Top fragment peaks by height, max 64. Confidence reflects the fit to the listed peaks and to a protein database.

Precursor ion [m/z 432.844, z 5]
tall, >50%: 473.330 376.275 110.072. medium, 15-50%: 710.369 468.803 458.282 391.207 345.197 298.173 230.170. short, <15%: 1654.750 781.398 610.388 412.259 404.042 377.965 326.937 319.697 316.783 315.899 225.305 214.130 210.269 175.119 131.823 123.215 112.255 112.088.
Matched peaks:
y1 +K(tmt)	376.28
y2 +P	473.33
y3 +H	610.39
y5^2 +GR	412.26
y6^2 +I	468.80
b1 +(tmt)-D	345.20
b2 +L	458.28
b3^2 +H	298.17
b4 +D	710.37
b5 +A	781.40
b5^2	391.21
internal GR	214.13
imm. H	110.07
imm. R-NH3	112.09
cleaved tag	230.17
Top hit: (tmt)-DLHDANTDLIGRHPK(tmt), confident
Chemical formula: C88[13C]8H156N26[15N]2O28 | Monoisotopic mass: 2159.1853 Da | Share of listed intensity explained: 84% | Bond coverage: 10 of 14 | Source protein: Monocarboxylate transporter 1 (SLC16A1, P53985) | Protein positions: 225-239 | Species: Homo sapiens | Neutral mass: 2159.184 Da

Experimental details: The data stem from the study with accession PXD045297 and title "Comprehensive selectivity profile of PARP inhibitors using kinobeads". The sample was obtained from Homo sapiens. Experimental condition: material: lysate mix of HEK293, K-562, HepG2 cells and placenta; method: kinobeads pull-down, TMT labelled. Peptides were generated by digestion with trypsin.